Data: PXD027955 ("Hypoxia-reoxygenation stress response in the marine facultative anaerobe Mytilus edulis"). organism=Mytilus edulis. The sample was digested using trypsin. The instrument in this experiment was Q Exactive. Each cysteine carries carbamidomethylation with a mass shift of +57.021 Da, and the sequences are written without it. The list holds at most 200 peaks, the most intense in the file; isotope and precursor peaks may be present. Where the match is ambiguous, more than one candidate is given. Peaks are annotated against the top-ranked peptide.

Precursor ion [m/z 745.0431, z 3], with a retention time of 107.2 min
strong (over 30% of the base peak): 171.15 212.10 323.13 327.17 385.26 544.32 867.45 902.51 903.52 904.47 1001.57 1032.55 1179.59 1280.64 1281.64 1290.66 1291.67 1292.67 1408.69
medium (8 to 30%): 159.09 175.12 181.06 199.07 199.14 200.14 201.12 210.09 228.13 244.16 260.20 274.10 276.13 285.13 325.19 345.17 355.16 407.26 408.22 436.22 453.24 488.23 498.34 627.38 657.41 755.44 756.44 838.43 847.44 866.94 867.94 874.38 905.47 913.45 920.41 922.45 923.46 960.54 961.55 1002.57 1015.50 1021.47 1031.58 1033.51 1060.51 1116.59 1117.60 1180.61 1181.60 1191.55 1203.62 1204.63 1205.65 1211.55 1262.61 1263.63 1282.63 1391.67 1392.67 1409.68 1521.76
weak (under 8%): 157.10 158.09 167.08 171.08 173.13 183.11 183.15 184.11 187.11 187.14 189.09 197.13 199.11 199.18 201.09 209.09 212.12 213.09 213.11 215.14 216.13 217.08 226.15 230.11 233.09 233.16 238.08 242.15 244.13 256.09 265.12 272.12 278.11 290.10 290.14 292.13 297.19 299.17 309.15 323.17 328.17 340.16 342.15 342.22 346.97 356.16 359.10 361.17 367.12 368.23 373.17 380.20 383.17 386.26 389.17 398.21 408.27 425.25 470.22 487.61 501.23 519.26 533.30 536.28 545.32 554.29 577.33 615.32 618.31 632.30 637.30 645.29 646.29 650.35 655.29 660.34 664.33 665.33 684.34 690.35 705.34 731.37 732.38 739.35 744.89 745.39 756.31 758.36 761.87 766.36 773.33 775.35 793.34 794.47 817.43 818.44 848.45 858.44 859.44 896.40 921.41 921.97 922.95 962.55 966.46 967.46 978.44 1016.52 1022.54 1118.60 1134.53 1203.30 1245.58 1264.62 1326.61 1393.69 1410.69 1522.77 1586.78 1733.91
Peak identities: 189.09 [a2], 199.07 [b2-H2O], 217.08 [b2], 244.13 [int(SGV)], 256.09 [b3-H2O], 260.20 [y2], 274.10 [b3], 325.19 [int(VQP)], 340.16 [int(QPN)], 345.17 [a4], 355.16 [b4-H2O], 356.16 [b4-H2O iso1], 373.17 [b4], 407.26 [y3], 408.27 [y3 iso1], 453.24 [int(QPNI)], 501.23 [b5], 544.32 [y4], 554.29 [int(PNIQT)], 632.30 [y10-NH3^2+], 657.41 [y5], 739.35 [parent-NH3^3+], 817.43 [y6], 858.44 [y14-NH3^2+], 866.94 [y14^2+], 867.45 [y14^2+ iso1], 904.47 [y7], 905.47 [y7 iso1], 921.97 [y15-H2O^2+], 922.45 [y15-NH3^2+], 922.95 [y15-NH3^2+ iso1], 978.44 [b17-H2O^2+], 1015.50 [y8-NH3], 1179.59 [y9], 1262.61 [y10-H2O], 1263.63 [y10-NH3], 1264.62 [y10-NH3 iso1], 1280.64 [y10], 1281.64 [y10 iso1], 1282.63 [y10 iso2], 1391.67 [y11-NH3], 1392.67 [y11-NH3 iso1], 1408.69 [y11], 1521.76 [y12], 1522.77 [y12 iso1]
What it could be:
1. ESGVQPNIQTFQSCLHFLK - secure, 99%
Molecular formula: C99H153N27O30S; Calculated monoisotopic mass: 2232.0997 Da; Precursor error: +3.5 ppm; Intensity explained: 28%; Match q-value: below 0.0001; Protein match: Small ribosomal subunit protein mS39 (MEDL_55204, A0A8S3UPG8); Species: Mytilus edulis; Stretches of unproven order: E1-S2, P6-N7, F11-Q12, L18-K19